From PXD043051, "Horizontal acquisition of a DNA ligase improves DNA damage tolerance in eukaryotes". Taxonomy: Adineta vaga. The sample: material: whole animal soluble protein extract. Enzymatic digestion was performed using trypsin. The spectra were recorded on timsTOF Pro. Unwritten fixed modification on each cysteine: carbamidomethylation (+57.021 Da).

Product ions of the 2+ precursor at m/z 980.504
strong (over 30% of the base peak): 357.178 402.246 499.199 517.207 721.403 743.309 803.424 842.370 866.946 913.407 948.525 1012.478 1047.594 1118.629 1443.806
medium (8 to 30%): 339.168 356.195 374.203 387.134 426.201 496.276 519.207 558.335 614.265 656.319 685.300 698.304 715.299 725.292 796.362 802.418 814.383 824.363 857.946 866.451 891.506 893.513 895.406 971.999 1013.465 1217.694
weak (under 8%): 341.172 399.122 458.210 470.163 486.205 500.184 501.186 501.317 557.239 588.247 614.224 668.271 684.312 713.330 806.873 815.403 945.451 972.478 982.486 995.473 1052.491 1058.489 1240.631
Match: EVQCPEVAVGGIYGVLNR
How sure: 0.99
Formula: C85H138N24O27S
Calculated mass: 1958.9884 Da
Precursor neutral mass: 1958.993 Da
Termini: one end was not made by the enzyme
Order not shown by the fragments: E1-V2, G11-I12, L16-R18
Assignments: b3-H2O+ = 339.168, b3+ = 357.178, internal CPE = 387.134, y3+ = 402.246, internal CPEV = 486.205, internal PEVAV = 496.276, b4-H2O+ = 499.199, b4-NH3+ = 500.184, y4+ = 501.317, b4+ = 517.207, y5+ = 558.335, b5+ = 614.265, y6+ = 721.403, b6-H2O+ = 725.292, b6+ = 743.309, y15++ = 802.418, a7+ = 814.383, b7-H2O+ = 824.363, b7+ = 842.370, y16-NH3++ = 857.946, y16++ = 866.451, y16++ iso1 = 866.946, y8+ = 891.506, b8-H2O+ = 895.406, b8+ = 913.407, y9+ = 948.525, p-NH3++ = 971.999, b9+ = 1012.478, y10+ = 1047.594, y11+ = 1118.629, y12+ = 1217.694, y14+ = 1443.806